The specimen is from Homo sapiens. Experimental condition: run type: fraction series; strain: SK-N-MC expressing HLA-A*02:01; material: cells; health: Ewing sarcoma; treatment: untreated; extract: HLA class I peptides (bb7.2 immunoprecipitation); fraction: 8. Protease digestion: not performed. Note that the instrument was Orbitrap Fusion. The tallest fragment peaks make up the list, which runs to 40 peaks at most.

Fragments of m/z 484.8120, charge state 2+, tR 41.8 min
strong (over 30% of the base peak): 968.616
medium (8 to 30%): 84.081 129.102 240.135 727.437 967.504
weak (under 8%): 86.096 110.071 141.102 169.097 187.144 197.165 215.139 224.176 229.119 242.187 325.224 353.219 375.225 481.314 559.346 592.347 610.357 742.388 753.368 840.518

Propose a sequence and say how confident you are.
1. KIPAALKEV | firm

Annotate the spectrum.
84.081 K-NH3 immonium; 86.096 L/I immonium; 224.176 b2-H2O; 229.119 y2-H2O; 242.187 b2; 375.225 y3; 481.314 b5; 559.346 y5; 727.437 y7; 840.518 y8; 968.616 parent

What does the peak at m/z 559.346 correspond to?
Ion y5 is the peak at m/z 559.346: the last 5 residues (ALKEV), charge 1+.

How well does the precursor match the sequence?
Calculated m/z 484.8106 implies an error of +2.9 ppm.

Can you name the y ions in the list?
y3, y5, y7 and y8.

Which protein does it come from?
FYVE, RhoGEF and PH domain-containing protein 6 (FGD6, Q6ZV73), residues 1319 to 1327.